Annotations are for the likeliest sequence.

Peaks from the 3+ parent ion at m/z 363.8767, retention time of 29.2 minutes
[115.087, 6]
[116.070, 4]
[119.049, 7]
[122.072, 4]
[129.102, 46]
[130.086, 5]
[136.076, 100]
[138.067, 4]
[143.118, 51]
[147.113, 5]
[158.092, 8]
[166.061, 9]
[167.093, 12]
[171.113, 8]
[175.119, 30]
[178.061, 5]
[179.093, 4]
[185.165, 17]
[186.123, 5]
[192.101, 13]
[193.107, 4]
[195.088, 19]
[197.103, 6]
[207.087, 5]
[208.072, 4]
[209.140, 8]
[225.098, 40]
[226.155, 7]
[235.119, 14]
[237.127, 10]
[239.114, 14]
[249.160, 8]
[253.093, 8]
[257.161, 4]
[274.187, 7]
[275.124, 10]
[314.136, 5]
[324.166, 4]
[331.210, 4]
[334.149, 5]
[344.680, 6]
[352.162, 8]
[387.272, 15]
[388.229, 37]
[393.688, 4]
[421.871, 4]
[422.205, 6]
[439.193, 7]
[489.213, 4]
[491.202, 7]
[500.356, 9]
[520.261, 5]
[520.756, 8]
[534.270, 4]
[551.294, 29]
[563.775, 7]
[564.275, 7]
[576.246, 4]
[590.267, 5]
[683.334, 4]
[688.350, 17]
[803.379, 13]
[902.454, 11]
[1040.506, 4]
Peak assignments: 138.067 b2^2, 158.092 y1-17, 175.119 y1, 257.161 y2-17, 274.187 y2, 275.124 b2, 387.272 y3, 491.202 b4, 500.356 y4, 590.267 b5
Top hit: HHSEVILVR, very likely, 90%
Molecular formula: C48H80N16O13 | Mass error: -0.7 ppm | Cleavages seen: 6 of 8 | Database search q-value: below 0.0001 | Protein match: Histidine utilization repressor (hutC, Q1LD65) | Residues: 110-118 | Protein's organism: Cupriavidus metallidurans | Precursor neutral mass: 1088.608 Da
Likely interfering peptide: AVIYTHSHVDHYGGVR, charge 5, m/z 362.99; its peaks: 171.113 b2, 331.210 y3, 388.229 y4, 551.294 y5, 688.350 y6, 803.379 y7

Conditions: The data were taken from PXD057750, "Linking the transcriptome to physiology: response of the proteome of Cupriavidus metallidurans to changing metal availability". Organism: Cupriavidus metallidurans CH34. Conditions of this sample: medium: Tris-buffered mineral salt medium with sodium gluconate. Digestion: trypsin. Measured on Orbitrap Exploris 480 (HCD).